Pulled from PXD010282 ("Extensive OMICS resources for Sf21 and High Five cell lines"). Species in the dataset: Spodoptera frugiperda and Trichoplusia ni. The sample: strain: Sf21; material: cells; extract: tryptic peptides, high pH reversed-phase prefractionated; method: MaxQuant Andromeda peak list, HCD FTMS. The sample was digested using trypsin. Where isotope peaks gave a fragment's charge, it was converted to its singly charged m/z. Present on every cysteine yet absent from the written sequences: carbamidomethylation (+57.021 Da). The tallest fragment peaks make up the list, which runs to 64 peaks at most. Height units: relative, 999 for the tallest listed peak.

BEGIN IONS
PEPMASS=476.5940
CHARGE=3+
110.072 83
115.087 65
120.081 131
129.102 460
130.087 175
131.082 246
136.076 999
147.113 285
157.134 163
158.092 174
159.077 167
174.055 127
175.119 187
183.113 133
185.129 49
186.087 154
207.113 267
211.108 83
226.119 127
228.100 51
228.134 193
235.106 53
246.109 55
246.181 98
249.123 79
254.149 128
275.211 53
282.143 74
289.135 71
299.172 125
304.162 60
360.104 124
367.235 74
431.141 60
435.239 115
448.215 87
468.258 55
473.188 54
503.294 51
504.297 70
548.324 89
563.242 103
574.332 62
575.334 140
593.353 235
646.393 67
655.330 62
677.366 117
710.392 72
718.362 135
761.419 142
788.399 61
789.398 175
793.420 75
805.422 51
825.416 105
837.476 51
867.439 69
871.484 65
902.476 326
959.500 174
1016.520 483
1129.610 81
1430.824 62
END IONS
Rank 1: INALGGPQEICKK
Assignment confidence: 0.99
Modifications: only the fixed ones | Chemical formula: C61H106N18O19S | Monoisotopic mass: 1426.7602 Da | Precursor error: -0.0 ppm | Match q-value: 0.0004 | Protein's organism: Spodoptera frugiperda
Fragment ions: 147.113 [y1] | 275.211 [y2] | 435.239 [y3] | 548.324 [y4] | 677.366 [y5] | 805.422 [y6] | 902.476 [y7] | 959.500 [y8] | 1016.520 [y9] | 1129.610 [y10] | 228.134 [b2] | 299.172 [b3] | 129.102 [y1-H2O] | 130.087 [y1-NH3] | 788.399 [y6-NH3] | 211.108 [b2-NH3] | 282.143 [b3-NH3]